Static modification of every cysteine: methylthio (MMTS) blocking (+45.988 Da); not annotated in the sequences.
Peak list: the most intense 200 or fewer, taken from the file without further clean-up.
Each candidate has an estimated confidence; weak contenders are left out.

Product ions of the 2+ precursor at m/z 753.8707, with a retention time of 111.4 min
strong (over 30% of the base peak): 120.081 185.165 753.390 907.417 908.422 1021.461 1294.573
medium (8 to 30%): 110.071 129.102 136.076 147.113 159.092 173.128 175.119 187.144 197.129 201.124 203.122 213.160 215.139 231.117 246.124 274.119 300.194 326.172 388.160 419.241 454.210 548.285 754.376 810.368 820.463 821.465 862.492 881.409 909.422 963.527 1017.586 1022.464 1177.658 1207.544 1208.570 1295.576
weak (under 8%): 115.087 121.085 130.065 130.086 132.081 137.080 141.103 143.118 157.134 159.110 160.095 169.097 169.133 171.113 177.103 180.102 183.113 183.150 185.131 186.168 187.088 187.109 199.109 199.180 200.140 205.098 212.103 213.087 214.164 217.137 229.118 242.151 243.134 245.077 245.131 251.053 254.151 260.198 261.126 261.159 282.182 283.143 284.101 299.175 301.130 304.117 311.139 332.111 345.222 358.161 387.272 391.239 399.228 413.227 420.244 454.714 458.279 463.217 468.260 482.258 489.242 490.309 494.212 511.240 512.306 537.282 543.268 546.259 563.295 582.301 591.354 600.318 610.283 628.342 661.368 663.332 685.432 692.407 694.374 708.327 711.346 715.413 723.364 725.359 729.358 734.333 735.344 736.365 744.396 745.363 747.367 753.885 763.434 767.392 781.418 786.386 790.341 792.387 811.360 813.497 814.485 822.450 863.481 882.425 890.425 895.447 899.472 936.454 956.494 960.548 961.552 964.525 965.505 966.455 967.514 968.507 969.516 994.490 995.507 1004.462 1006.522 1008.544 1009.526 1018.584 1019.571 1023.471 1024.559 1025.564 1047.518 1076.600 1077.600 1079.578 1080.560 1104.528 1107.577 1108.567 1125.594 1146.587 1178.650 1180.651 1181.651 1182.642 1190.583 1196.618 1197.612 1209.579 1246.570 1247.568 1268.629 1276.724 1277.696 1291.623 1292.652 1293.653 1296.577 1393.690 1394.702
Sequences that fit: {"LVSWNPCLEPFR": "very high, 99%"}
Modified residues: only the fixed ones | Molecular formula: C69H103N17O17S2 | Theoretical neutral mass: 1505.7159 Da | Error: +7.2 ppm | Matched intensity: 43% | Cleavages seen: 9 of 11 | Protein: Biotinidase (Btd, Q5FVF9) | Location: 115-126 | Taxon: Rattus norvegicus | Measured neutral mass: 1505.727 Da | Residues whose order the peaks leave open: L1-V2, P10-F11
Peak labels:
mz,ion
175.119,y1 +R
419.241,y3 +PF
548.285,y4 +E
661.368,y5 +L
810.368,y6 +C
907.417,y7 +P
454.210,y7^2
1021.461,y8 +N
511.240,y8^2
1207.544,y9 +W
1294.573,y10 +S
213.160,b2 +LV
300.194,b3 +S
600.318,b5 +WN
282.182,b3-H2O
468.260,b4-H2O
582.301,b5-H2O
185.165,a2
169.097,int. VS-H2O
187.109,int. VS
212.103,int. NP
215.139,int. LE-CO
243.134,int. LE
245.131,int. PF
246.124,int. SW-CO
274.119,int. SW
301.130,int. WN
388.160,int. SWN
120.081,immonium F
159.092,immonium W
121.085,immonium F isotope
160.095,immonium W isotope
186.168,a2 isotope
214.164,b2 isotope
420.244,y3 isotope
454.714,y7^2 isotope
908.422,y7 isotope
909.422,y7 2nd isotope
1022.464,y8 isotope
1023.471,y8 2nd isotope
1295.576,y10 isotope
1296.577,y10 2nd isotope

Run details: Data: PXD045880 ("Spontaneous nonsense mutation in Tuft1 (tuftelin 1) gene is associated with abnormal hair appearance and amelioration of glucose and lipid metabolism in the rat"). Sample source (organism): Rattus norvegicus. Recorded for this sample: strain: BXH6 recombinant inbred; material: liver; genotype: Tuft1 nonsense mutant. Enzyme: trypsin. Recorded with HCD fragmentation (instrument: Orbitrap Exploris 480).